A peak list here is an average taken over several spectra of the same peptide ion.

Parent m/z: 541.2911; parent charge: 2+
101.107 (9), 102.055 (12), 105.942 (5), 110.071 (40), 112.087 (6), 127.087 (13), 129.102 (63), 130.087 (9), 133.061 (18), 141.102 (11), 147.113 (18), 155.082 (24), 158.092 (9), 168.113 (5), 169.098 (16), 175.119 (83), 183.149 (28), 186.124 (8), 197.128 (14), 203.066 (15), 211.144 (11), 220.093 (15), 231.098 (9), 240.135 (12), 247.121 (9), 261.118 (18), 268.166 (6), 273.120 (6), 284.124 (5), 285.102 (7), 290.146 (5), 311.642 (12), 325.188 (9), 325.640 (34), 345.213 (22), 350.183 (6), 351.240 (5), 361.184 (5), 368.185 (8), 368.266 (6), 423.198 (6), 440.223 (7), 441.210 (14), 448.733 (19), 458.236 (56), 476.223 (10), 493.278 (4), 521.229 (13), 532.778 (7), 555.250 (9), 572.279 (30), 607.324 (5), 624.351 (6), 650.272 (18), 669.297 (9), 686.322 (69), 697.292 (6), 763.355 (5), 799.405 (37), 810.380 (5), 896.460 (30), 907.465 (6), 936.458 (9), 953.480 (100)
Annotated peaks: 101.11 a1; 112.09 imm(R-17); 127.09 int GP-28; 155.08 int GP; 158.09 y1-17; 168.11 b2-18; 169.10 b2-17; 175.12 y1; 183.15 int PL-28; 186.12 b2; 211.14 int PL; 268.17 int GPL; 273.12 y2-17; 284.12 int PAD; 290.15 y2; 325.19 int PLN; 361.18 y3; 440.22 y4-18; 441.21 y4-17; 448.73 y8^2+; 458.24 y4; 493.28 b5-17; 532.78 precursor-17^2+; 555.25 y5-17; 572.28 y5; 607.32 b6-17; 624.35 b6; 669.30 y6-17; 686.32 y6; 799.41 y7; 896.46 y8; 907.47 b9; 936.46 y9-17; 953.48 y9
Leading candidate: KGPLNNPADR (very high)
Modified residues: none
Theoretical neutral mass: 1080.5676 Da
Explained intensity: 61%
From protein: 2-methylcitrate dehydratase (prpD, P77243)
Protein positions: 335-344
Protein's organism: Escherichia coli
Residues whose order the peaks leave open: none

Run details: Sample source (organism): Escherichia coli. Fragmentation: HCD.